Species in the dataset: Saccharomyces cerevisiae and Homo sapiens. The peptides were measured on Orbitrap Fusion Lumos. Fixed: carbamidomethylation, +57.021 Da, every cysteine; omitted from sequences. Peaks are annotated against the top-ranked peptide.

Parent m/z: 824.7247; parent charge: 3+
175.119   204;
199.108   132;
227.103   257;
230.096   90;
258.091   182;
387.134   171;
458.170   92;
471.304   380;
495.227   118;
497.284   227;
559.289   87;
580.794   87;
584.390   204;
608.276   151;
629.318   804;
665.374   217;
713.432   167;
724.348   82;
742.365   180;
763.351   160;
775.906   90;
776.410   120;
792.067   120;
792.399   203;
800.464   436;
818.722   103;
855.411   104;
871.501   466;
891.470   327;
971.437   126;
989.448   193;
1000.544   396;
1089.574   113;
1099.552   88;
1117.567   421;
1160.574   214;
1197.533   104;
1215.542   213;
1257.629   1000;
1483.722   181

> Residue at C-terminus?
That is arginine (R).

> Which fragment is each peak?
m/z 175.119: y1
m/z 471.304: y4
m/z 584.390: y5
m/z 713.432: y6
m/z 800.464: y7
m/z 871.501: y8
m/z 1000.544: y9
m/z 1160.574: y10
m/z 580.794: y10 2+
m/z 1257.629: y11
m/z 629.318: y11 2+
m/z 1483.722: y13
m/z 742.365: y13 2+
m/z 855.411: y15 2+
m/z 763.351: b6
m/z 989.448: b8
m/z 495.227: b8 2+
m/z 1215.542: b10
m/z 608.276: b10 2+
m/z 497.284: b4-H3PO4
m/z 665.374: b6-H3PO4
m/z 891.470: b8-H3PO4
m/z 971.437: b8-H2O
m/z 1117.567: b10-H3PO4
m/z 1197.533: b10-H2O
m/z 559.289: b10-H3PO4 2+
m/z 792.067: p-H3PO4 3+
m/z 818.722: p-H2O 3+
m/z 199.108: internal-PE-CO
m/z 227.103: internal-PE
m/z 230.096: internal-PC-CO
m/z 258.091: internal-PC
m/z 387.134: internal-EPC
m/z 458.170: internal-PCEA
m/z 792.399: p-H3PO4 3+ isotope

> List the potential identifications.
EKRT[Phospho]PAPEPEPCEASELPAKR
ID confidence: confident, 99%

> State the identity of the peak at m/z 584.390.
m/z 584.390 is assigned as y5, that is, the last 5 residues (LPAKR), charge 1+.

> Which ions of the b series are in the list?
b6, b8 and b10.